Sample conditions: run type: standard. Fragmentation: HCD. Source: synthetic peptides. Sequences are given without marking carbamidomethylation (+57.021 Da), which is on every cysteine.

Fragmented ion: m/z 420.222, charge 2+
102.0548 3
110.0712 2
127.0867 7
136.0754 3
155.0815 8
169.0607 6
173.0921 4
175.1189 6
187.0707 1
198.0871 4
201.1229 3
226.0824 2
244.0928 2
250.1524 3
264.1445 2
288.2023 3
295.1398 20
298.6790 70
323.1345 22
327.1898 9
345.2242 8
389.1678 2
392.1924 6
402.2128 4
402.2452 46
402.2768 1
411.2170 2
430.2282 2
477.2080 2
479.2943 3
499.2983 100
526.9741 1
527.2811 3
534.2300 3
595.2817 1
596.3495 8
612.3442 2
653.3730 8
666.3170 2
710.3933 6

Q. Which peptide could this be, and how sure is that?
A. EGGPPGGLR
Conf.: very strong, 99%
Alternative assignments: n/a

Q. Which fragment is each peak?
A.
* 102.05 = a1
* 127.09 = int(GP-CO)
* 155.08 = int(GP)
* 169.06 = b2-H2O
* 175.12 = y1
* 187.07 = b2
* 226.08 = b3-H2O
* 244.09 = b3
* 250.15 = y5²⁺
* 288.20 = y2
* 298.68 = y6²⁺
* 323.13 = b4-H2O
* 327.19 = y7²⁺
* 345.22 = y3
* 402.25 = y4
* 411.22 = p-H2O²⁺
* 477.21 = b6-H2O
* 499.30 = y5
* 534.23 = b7-H2O
* 596.35 = y6
* 653.37 = y7
* 710.39 = y8

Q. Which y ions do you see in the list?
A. y1, y2, y3, y4, y5, y6, y7 and y8.

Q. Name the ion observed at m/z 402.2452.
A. It is y4 at m/z 402.2452: the last 4 residues (GGLR), charge 1+.

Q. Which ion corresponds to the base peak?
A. The ion y5 gives the peak at m/z 499.2983; it corresponds to the last 5 residues (PGGLR), charge 1+.

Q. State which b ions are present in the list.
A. b2 and b3.